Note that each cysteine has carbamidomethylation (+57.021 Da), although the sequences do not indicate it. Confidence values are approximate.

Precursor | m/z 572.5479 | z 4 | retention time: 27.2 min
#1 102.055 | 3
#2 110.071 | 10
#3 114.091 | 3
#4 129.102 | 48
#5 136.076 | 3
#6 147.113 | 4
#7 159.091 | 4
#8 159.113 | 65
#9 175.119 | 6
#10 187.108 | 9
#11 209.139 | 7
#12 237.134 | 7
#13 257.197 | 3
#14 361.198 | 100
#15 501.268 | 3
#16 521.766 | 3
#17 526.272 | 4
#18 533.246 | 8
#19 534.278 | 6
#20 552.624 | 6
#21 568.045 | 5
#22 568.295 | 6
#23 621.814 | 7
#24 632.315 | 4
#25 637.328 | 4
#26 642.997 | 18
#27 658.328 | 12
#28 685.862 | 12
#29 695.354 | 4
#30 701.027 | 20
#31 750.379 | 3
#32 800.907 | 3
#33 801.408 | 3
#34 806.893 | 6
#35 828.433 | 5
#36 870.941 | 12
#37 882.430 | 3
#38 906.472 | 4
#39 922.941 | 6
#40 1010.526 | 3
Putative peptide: SVKKEDTEKERPVEVGDWR
Chance of being right: 99%
Close rivals: none
Elemental formula: C98H159N29O34 | Mass error: +0.9 ppm | Explained intensity: 73% | Order not fixed by the main ion series: S1-V2, E5-D6, E10-E14
What each peak is:
* 102.055 = imm. E
* 159.091 = imm. W
* 159.113 = a2
* 175.119 = y1
* 187.108 = b2
* 257.197 = internal KK
* 361.198 = y2
* 501.268 = internal KKED
* 533.246 = y4
* 534.278 = y13 3+
* 552.624 = b14 3+
* 568.045 = p-H2O 4+
* 568.295 = p-NH3 4+
* 621.814 = y10 2+
* 632.315 = y5
* 642.997 = b17 3+
* 658.328 = y16 3+
* 685.862 = y11 2+
* 701.027 = y17 3+
* 750.379 = y12 2+
* 800.907 = y13 2+
* 801.408 = y13 2+ M+1
* 828.433 = b14 2+
* 906.472 = b16 2+
* 922.941 = y15 2+

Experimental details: Sampled organism(s): Homo sapiens. The sample: method: strong cation exchange fractionation; extract: strong cation exchange peptide fraction; fraction: SCX fraction X. Digestion was done with trypsin. MS2 fragmentation method: HCD.